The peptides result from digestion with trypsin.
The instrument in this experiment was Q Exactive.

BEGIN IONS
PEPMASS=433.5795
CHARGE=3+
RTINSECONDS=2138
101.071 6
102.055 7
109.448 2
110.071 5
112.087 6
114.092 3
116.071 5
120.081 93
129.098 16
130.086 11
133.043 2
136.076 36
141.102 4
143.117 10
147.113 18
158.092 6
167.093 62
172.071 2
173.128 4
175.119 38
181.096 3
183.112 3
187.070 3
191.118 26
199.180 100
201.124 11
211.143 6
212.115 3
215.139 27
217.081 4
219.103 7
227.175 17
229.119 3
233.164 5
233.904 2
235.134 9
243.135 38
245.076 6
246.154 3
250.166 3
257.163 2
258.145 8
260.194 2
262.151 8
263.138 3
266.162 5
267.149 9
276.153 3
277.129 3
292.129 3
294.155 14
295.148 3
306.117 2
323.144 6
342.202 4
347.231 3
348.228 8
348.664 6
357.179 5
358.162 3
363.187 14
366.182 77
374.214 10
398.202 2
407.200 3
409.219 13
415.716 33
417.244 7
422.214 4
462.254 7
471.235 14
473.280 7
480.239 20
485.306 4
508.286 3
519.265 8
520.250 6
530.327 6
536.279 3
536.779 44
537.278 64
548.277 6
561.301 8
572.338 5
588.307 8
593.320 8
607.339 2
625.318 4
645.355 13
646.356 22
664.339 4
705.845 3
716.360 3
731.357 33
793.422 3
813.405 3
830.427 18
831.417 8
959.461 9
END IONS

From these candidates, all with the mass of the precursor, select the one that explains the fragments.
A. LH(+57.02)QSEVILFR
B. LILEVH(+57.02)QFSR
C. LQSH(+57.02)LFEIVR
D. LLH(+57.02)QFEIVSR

B, which is LILEVH(+57.02)QFSR. Matches (b and y ions) = 2 for A, 13 for B, 2 for C and 5 for D.

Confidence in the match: 0.90
Peak labels: 199.180 a(2)+, 120.081 imm(F), 366.182 y(5)++, 537.278 y(4)+, 536.779 y(8)++, 243.135 int(LE), 175.119 y(1)+, 731.357 y(5)+, 415.716 y(6)++, 215.139 int(LE-CO), 480.239 y(7)++, 830.427 y(6)+, 227.175 b(2)+, 471.235 y(7)-H2O++, 294.155 int(VH(+57.02)), 409.219 y(3)+, 201.124 int(EV-CO), 959.461 y(7)+, 519.265 y(4)-H2O+, 262.151 y(2)+, 593.320 y(9)++, 102.055 imm(E), 520.250 y(4)-NH3+, 112.087 imm(R-NH3), 101.071 imm(Q), 158.092 y(1)-NH3+, 323.144 int(H(+57.02)Q), 357.179 y(5)-H2O++, 110.071 imm(H), 266.162 int(VH(+57.02)-CO), 422.214 int(VH(+57.02)Q), 342.202 int(LEV), 407.200 y(6)-NH3++, 813.405 y(6)-NH3+, 229.119 int(EV), 536.279 int(LEVH(+57.02))